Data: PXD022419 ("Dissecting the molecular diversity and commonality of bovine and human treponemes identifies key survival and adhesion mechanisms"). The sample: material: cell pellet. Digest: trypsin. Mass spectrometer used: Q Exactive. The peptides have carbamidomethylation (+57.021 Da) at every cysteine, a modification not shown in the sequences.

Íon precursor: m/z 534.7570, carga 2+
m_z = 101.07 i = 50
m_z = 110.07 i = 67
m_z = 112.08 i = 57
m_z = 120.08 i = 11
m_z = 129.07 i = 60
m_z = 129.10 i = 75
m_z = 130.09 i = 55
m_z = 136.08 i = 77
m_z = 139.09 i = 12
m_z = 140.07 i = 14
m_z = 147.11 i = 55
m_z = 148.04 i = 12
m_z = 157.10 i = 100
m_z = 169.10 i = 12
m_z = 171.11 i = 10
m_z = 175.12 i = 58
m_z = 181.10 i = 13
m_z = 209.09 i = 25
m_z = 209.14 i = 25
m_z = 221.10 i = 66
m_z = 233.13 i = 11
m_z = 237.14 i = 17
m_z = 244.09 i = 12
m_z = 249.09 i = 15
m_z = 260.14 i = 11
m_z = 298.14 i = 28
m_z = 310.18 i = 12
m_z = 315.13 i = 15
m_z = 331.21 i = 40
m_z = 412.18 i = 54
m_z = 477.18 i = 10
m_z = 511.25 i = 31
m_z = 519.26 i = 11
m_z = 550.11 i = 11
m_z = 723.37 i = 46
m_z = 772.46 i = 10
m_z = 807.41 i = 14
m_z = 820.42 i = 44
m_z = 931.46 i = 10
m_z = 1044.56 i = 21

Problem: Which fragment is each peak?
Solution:
136.08	Y immonium
129.10	y1-H2O
221.10	a2
130.09	y1-NH3
147.11	y1
412.18	PAEN internal
723.37	y6
820.42	y7
511.25	PAENV internal
298.14	PAE internal
315.13	AEN internal
249.09	b2
310.18	y2

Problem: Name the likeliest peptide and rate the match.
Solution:
  M(+15.99)TPAENVYK (0.98)

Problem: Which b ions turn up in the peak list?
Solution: b2.

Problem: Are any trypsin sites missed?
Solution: Missed sites: 0.